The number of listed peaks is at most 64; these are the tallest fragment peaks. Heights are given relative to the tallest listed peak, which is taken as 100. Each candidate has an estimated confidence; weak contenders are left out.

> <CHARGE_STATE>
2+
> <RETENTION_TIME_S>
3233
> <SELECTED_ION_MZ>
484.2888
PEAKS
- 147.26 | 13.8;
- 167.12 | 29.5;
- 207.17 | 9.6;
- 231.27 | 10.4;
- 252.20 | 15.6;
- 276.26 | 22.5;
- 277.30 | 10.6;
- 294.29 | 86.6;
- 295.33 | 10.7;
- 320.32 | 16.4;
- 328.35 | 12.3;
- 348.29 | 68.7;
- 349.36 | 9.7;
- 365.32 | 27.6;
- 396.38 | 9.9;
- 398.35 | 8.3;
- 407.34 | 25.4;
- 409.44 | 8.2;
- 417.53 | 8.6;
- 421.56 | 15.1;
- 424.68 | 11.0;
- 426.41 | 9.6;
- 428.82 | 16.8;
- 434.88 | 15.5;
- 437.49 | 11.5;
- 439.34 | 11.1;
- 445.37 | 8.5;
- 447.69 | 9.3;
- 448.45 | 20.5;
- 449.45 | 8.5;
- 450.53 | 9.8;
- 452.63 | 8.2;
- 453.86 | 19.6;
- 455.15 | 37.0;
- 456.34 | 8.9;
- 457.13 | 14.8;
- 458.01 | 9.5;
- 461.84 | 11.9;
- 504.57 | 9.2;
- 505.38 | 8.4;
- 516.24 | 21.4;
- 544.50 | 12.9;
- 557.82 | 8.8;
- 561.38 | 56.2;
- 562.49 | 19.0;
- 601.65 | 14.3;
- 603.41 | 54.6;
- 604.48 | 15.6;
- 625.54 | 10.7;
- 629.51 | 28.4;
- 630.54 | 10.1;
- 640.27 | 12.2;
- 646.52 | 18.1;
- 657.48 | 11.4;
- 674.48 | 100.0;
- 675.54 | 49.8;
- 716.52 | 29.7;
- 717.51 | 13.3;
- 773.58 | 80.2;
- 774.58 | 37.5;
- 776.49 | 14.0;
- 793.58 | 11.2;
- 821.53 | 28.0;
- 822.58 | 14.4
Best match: [Carbamidomethyl]-HGLPVIFK - about even; H[Carbamidomethyl]GLPVIFK - less likely
Peak identities under the best match: {"y(1)": 147.26, "y(2)": 294.29, "y(3)": 407.34, "y(5)": 603.41, "y(6)": 716.52, "y(7)": 773.58, "b(2)": 252.20, "b(3)": 365.32, "b(5)": 561.38, "b(6)": 674.48, "b(7)": 821.53, "y(2)-H2O": 276.26, "a(1)": 167.12, "b(5) iso1": 562.49, "y(5) iso1": 604.48, "b(6) iso1": 675.54, "y(6) iso1": 717.51, "y(7) iso1": 774.58, "b(7) iso1": 822.58}

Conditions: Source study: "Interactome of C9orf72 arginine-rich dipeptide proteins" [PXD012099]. The sample originates from Drosophila melanogaster. Tandem affinity purification (protein G/streptavidin GSTAP tag, TEV cleavage) of dipeptide proteins from fly heads; trypsin digestion; C8 tip cleanup; nanoLC C18 90 min gradient; LTQ Orbitrap Velos top-15 DDA with CID; Mascot search. Conditions of this sample: material: brain (adult neurons); genotype: elavGS-driven polyGR (90-100 repeats) with GSTAP tag; treatment: bait: polyGR; extract: tandem affinity purification (GSTAP). enzyme=trypsin. Mass spectrometer LTQ Orbitrap Velos, fragmentation CID. Fragments were measured at unit resolution, so match them within 0.5 m/z.